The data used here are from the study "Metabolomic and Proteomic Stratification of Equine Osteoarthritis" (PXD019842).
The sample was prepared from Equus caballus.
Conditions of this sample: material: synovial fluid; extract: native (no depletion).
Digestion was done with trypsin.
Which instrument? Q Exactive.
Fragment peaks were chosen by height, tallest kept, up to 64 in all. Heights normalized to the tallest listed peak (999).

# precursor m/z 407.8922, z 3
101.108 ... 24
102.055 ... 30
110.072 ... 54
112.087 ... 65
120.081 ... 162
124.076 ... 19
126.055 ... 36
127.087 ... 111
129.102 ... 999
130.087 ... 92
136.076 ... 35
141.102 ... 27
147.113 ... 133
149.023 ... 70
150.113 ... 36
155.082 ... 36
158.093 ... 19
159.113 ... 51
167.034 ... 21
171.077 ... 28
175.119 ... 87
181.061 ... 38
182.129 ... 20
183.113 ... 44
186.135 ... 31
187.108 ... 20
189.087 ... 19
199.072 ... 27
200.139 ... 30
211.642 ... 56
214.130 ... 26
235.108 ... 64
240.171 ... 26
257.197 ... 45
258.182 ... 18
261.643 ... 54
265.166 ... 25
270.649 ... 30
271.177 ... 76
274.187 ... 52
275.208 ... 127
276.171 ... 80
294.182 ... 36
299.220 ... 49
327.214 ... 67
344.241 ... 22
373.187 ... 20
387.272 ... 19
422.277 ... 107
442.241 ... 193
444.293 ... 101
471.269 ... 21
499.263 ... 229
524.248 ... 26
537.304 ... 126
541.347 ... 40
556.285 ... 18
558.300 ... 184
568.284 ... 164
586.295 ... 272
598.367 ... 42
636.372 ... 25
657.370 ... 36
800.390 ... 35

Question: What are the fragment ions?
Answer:
y1: 147.113
y2: 275.208
y3: 422.277
y3 2+: 211.642
y4: 537.304
y5: 636.372
b1: 214.130
b2: 327.214
b3: 442.241
b4: 499.263
b5: 586.295
b7: 800.390
y1-H2O: 129.102
y1-NH3: 130.087
y2-H2O: 257.197
y2-NH3: 258.182
b5-H2O: 568.284
a1: 186.135
a2: 299.220
a4: 471.269
a5: 558.300
imm(K): 101.108
imm(R-NH3): 112.087
imm(F): 120.081

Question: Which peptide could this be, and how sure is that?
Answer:
  (+57.02)-RLDGSVDFKK | 0.85
  anything else | 0.15

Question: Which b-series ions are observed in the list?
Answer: b1, b2, b3, b4, b5 and b7.

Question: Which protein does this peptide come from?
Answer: Fibrinogen gamma chain (FGG, F6W2Y1), residues 230 to 239.